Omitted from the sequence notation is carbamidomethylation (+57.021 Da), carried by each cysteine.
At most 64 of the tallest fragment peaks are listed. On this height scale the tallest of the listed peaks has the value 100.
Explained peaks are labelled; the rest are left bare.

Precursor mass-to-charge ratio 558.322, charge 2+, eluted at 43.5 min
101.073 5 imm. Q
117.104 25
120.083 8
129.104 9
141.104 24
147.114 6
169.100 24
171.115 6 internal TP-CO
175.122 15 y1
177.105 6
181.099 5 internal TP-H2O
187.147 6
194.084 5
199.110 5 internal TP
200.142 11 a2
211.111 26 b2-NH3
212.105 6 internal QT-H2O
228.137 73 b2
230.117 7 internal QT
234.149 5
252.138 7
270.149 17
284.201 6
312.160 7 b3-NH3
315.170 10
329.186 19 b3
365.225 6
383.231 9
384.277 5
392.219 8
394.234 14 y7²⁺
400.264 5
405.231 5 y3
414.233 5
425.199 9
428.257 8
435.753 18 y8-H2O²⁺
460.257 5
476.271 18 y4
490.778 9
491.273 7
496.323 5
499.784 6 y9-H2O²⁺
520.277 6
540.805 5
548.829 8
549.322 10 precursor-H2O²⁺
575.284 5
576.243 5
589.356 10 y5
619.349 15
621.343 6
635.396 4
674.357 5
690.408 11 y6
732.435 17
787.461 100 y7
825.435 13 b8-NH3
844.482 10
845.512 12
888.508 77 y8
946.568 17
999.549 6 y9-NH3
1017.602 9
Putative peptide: VQTPTLAMVR, probability 99%
Intensity explained: 57%
Order not shown by the fragments: V1-Q2, M8-V9

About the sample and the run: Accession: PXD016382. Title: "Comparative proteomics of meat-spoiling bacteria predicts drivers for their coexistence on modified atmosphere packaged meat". Sample details: material: bacterial cells; medium: meat simulation medium; time: exponential growth phase. Proteins were subjected to digestion with trypsin. Recorded with HCD fragmentation (instrument: Q Exactive HF-X).